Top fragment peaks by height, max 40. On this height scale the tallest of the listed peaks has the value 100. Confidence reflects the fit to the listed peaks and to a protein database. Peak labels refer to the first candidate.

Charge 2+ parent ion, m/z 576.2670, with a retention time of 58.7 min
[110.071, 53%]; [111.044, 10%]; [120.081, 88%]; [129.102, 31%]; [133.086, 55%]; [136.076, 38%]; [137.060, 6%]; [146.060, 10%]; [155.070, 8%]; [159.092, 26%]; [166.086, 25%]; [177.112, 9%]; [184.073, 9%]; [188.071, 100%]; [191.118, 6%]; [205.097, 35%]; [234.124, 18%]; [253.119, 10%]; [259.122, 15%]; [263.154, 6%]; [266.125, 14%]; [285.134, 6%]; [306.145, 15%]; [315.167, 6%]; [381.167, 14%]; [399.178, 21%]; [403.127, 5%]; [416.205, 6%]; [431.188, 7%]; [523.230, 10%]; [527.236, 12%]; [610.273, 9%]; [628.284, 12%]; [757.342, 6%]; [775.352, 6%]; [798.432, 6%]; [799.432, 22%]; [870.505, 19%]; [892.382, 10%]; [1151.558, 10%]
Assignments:
| m/z | ion |
|---|---|
| 205.10 | y1 |
| 306.15 | y2 |
| 399.18 | b3 |
| 527.24 | b4 |
| 628.28 | b5 |
| 775.35 | b6 |
| 381.17 | b3-H2O |
| 610.27 | b5-H2O |
| 757.34 | b6-H2O |
| 234.12 | a2 |
| 266.13 | int HQ |
| 285.13 | int FH |
| 110.07 | H immonium |
| 120.08 | F immonium |
| 159.09 | W immonium |
Candidate: NFHQTFATW (prob. 99%)
Modified residues: none
Elemental formula: C55H70N14O14
Precursor error: -0.1 ppm
Cleavages seen: 6 of 8
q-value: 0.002
Protein match: Nucleosome-remodeling factor subunit BPTF (BPTF, Q12830)
Protein positions: 2109-2117
Observed mass: 1150.519 Da
Stretches of unproven order: N1-H3

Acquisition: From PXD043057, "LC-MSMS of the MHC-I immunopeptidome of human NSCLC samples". The sample originates from Homo sapiens. Conditions of this sample: material: lung tumor tissue; clinical group: non-small cell lung carcinoma; extract: MHC class I immunoprecipitation (W6/32), eluted peptides. These peptides were analyzed without prior protease digestion. Recorded on orbitrap.